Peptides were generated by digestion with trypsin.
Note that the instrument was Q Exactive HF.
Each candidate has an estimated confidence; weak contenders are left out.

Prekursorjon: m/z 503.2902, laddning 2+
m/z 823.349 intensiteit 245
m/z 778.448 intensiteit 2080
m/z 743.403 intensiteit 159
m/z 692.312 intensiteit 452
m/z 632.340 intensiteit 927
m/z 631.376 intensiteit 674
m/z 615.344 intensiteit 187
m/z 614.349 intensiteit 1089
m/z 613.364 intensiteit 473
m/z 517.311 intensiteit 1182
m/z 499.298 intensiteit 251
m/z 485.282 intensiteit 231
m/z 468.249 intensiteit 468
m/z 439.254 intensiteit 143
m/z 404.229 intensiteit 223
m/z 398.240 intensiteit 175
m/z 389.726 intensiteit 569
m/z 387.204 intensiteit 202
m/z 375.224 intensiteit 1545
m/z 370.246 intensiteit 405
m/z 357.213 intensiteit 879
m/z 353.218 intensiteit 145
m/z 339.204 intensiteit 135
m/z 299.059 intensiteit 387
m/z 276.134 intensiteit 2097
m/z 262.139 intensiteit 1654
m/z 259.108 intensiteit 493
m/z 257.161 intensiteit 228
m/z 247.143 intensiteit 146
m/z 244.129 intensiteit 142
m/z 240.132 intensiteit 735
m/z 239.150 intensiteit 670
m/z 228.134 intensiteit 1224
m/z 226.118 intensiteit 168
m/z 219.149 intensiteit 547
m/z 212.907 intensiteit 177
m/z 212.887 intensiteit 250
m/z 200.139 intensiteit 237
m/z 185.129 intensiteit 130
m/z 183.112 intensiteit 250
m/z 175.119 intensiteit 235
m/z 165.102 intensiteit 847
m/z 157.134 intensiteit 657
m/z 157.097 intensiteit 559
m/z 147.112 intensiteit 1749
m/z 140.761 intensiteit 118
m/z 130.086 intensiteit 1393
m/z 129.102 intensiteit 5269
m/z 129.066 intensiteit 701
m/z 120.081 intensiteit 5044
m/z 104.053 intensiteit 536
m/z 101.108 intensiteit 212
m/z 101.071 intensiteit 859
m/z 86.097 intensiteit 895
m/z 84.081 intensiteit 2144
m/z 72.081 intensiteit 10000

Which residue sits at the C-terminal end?
Lysine, symbol K.

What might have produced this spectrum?
1. AGVFQKLDK (0.99)

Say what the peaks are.
72.081 (V immonium), 84.081 (K-NH3 immonium), 86.097 (L/I immonium), 101.071 (a2), 101.108 (K immonium), 120.081 (F immonium), 129.066 (b2), 129.102 (y1-H2O), 130.086 (y1-NH3), 147.112 (y1), 157.097 (internal-GV), 200.139 (a3), 219.149 (internal-VF-CO), 228.134 (b3), 244.129 (y2-H2O), 247.143 (internal-VF), 257.161 (internal-QK), 262.139 (y2), 276.134 (internal-FQ), 357.213 (y3-H2O), 370.246 (internal-QKL), 375.224 (y3), 389.726 (y6++), 404.229 (internal-FQK), 517.311 (internal-FQKL), 613.364 (y5-H2O), 614.349 (y5-NH3), 631.376 (y5), 778.448 (y6)

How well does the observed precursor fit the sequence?
+0.4 ppm, based on a calculated m/z of 503.2900.

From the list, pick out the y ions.
y1, y2, y3, y5 and y6.

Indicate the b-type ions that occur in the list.
b2 and b3.

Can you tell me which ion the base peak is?
Assignment for m/z 72.081: V immonium, i.e. the immonium ion of valine.